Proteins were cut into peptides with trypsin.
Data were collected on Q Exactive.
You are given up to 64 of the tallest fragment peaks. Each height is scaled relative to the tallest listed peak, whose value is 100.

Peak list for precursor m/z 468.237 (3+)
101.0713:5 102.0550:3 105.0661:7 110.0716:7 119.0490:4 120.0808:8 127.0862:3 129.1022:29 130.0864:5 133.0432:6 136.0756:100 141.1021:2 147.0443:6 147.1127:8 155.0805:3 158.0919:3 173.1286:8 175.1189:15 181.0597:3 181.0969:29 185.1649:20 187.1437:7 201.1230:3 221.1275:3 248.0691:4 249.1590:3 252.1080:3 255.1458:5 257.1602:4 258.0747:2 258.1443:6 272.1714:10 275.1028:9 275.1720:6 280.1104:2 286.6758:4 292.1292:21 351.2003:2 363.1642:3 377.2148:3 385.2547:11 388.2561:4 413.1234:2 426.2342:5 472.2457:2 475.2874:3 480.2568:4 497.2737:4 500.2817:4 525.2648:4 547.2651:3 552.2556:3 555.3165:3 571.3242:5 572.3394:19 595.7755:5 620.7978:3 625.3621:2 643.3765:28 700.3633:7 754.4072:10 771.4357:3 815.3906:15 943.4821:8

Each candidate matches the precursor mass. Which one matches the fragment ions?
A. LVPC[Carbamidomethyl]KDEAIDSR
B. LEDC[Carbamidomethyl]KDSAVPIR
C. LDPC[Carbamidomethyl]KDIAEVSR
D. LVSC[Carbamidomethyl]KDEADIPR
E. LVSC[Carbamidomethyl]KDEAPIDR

D, which is LVSC[Carbamidomethyl]KDEADIPR.

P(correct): 0.99
Peak assignments:
- E immonium, 102.06
- C(cam) immonium, 133.04
- y1-NH3, 158.09
- y1, 175.12
- a2, 185.16
- y2-NH3, 255.15
- y2, 272.17
- y3, 385.25
- y8²⁺, 472.25
- y4, 500.28
- y9²⁺, 552.26
- y5, 571.32
- y10²⁺, 595.78
- y6, 700.36
- y7, 815.39
- y8, 943.48
Probably mixed in: YQAPSLQK (2+, m/z 467.75): y1 147.11, y2 275.17, b2 292.13, b3 363.16, y3 388.26, y4 475.29, y5 572.34, y6 643.38, y7 771.44